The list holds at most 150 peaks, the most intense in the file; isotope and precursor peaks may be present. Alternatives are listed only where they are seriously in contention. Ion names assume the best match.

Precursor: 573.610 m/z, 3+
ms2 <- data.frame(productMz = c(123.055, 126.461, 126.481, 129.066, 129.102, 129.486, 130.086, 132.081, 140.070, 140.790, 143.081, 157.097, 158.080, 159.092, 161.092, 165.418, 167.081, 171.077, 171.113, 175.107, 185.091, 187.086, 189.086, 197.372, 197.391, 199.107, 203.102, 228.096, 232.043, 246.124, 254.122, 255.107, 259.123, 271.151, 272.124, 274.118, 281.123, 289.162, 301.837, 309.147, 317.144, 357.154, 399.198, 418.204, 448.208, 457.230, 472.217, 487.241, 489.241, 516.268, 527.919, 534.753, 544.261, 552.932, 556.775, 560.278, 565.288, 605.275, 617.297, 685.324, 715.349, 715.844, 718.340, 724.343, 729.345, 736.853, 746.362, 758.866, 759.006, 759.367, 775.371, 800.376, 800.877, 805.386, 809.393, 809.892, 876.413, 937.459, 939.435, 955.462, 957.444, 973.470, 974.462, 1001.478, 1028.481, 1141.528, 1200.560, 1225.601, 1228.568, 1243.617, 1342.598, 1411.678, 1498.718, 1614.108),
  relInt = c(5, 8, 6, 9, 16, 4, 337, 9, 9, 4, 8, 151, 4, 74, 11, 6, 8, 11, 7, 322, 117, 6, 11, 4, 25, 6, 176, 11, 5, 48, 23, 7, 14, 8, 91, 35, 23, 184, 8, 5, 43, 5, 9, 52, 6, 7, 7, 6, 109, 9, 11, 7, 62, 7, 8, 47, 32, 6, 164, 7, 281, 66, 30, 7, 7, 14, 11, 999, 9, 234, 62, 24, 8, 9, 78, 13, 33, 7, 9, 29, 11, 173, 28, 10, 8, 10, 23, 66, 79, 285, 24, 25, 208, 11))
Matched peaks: 129.066 is internal GA; 143.081 is internal AA; 159.092 is imm(W); 161.092 is internal TS-CO; 171.077 is internal TS-H2O; 171.113 is internal PT-CO; 175.107 is a2; 185.091 is b2-H2O; 189.086 is internal TS; 199.107 is internal PT; 203.102 is b2; 246.124 is internal SW-CO; 271.151 is y2-H2O; 272.124 is b3-H2O; 274.118 is internal SW; 289.162 is y2; 317.144 is internal TGTG; 418.204 is y3; 457.230 is internal WNR; 472.217 is y4-NH3; 487.241 is y10²⁺; 489.241 is y4; 544.261 is internal SWNR; 556.775 is y11-NH3²⁺; 560.278 is y5; 565.288 is y11²⁺; 617.297 is y6; 715.349 is y13²⁺; 718.340 is y7; 746.362 is b6; 758.866 is y14²⁺; 759.367 is y14²⁺ iso1; 775.371 is y8; 800.376 is y15-H2O²⁺; 800.877 is y15-H2O²⁺ iso1; 809.393 is y15²⁺; 809.892 is y15²⁺ iso1; 876.413 is y9; 955.462 is y10-H2O; 973.470 is y10; 1001.478 is b9; 1141.528 is b11-H2O; 1225.601 is y12-H2O; 1243.617 is y12; 1411.678 is y13-H2O; 1498.718 is y14-H2O
Sequences that fit:
1. TTSWNRPTGTGAAENR: almost certain, 99%
Elemental formula: C70H111N25O26; Calculated mass: 1717.8132 Da; Explained intensity: 80%; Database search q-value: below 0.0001; Protein: E3 ubiquitin-protein ligase (SMACR_06117, A0A8S8ZZX6); Position in protein: 268-283; Protein's organism: Sordaria macrospora; Order taken from the database: N15-R16

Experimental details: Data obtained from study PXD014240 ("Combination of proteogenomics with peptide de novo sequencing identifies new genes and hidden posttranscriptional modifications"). The biological source of the sample is Sordaria macrospora. Sample details: strain: R19027 (wild type); genotype: wild type; genome: PRJNA391581; material: mycelium; time: 7 days; medium: BMM liquid medium; method: trypsin digestion, pH 8. Proteolytic enzyme: trypsin.